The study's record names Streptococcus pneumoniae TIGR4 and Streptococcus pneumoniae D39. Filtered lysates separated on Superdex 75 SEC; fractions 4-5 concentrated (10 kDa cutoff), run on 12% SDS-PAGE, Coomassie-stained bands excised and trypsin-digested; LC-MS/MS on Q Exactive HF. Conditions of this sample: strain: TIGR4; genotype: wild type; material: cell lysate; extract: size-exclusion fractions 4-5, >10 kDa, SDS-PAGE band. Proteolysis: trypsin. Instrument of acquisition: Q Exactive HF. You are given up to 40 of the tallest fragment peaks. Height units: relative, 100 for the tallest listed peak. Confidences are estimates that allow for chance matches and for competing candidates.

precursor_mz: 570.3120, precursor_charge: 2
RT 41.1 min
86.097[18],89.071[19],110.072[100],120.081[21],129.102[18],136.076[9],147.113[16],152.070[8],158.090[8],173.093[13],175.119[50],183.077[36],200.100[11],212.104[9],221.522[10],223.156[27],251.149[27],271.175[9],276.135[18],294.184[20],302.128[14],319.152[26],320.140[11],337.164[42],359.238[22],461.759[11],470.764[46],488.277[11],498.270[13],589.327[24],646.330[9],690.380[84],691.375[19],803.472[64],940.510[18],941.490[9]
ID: AQHLTTEALR
Match probability: 99%
Modified residues: none
Elemental formula: C48H82N16O16
Theoretical neutral mass: 1138.6095 Da
Mass error: -0.0 ppm
Explained intensity: 74%
Bonds covered: 7 of 9
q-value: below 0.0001
Protein match: Galactokinase (galK, Q97NZ6)
Measured neutral mass: 1138.609 Da
Order taken from the database: A1-Q2, A8-L9
Labelled peaks: 86.097 imm. L/I, 110.072 imm. H, 158.090 y1-NH3+, 175.119 y1+, 183.077 b2-NH3+, 200.100 b2+, 223.156 int(HL-CO), 251.149 int(HL), 271.175 y2-NH3+, 319.152 b3-H2O+, 320.140 b3-NH3+, 337.164 b3+, 359.238 y3+, 461.759 y8-H2O++, 470.764 y8++, 488.277 y4+, 589.327 y5+, 690.380 y6+, 803.472 y7+, 940.510 y8+